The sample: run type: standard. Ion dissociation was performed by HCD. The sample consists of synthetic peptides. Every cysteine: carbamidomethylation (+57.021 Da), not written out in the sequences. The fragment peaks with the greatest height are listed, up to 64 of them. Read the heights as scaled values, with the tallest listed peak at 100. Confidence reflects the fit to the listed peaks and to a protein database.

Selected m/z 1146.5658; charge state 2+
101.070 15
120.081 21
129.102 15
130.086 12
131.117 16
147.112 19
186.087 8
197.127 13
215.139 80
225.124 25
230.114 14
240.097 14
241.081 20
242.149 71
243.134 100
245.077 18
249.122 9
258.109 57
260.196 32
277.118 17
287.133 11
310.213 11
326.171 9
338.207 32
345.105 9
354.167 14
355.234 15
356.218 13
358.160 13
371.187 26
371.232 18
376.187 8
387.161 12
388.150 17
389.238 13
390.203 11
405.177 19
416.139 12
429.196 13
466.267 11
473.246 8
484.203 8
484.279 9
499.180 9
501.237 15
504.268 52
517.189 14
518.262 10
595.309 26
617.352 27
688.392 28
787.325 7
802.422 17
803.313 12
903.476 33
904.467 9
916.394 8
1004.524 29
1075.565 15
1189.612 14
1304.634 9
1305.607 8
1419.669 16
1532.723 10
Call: ELLQEFIDDNATTNAIDELK - 0.99
Elemental formula: C99H158N24O38
Precursor error: +0.1 ppm
Backbone bonds with an ion: 17 of 19
Observed mass: 2291.117 Da
Residues whose order the peaks leave open: E1-L2, E5-F6
Peak assignments:
y1: 147.11
y2: 260.20
y3: 389.24
y4: 504.27
y5: 617.35
y6: 688.39
y7: 802.42
y8: 903.48
y9: 1004.52
y10: 1075.57
y11: 1189.61
y11++: 595.31
y12: 1304.63
y13: 1419.67
y14: 1532.72
b2: 243.13
b3: 356.22
b4: 484.28
y1-H2O: 129.10
y1-NH3: 130.09
y3-H2O: 371.23
b2-H2O: 225.12
b3-H2O: 338.21
b4-H2O: 466.27
a2: 215.14
int(NA): 186.09
int(QE-CO): 230.11
int(QE-H2O): 240.10
int(LQ): 242.15
int(DE): 245.08
int(EF-CO): 249.12
int(QE): 258.11
int(EF): 277.12
int(NAT): 287.13
int(DDN): 345.11
int(LLQ): 355.23
int(IDE): 358.16
int(FID): 376.19
int(EFI): 390.20
int(QEF): 405.18
int(DDNA): 416.14
int(AIDE): 429.20
int(LQEF): 518.26
Q immonium: 101.07
F immonium: 120.08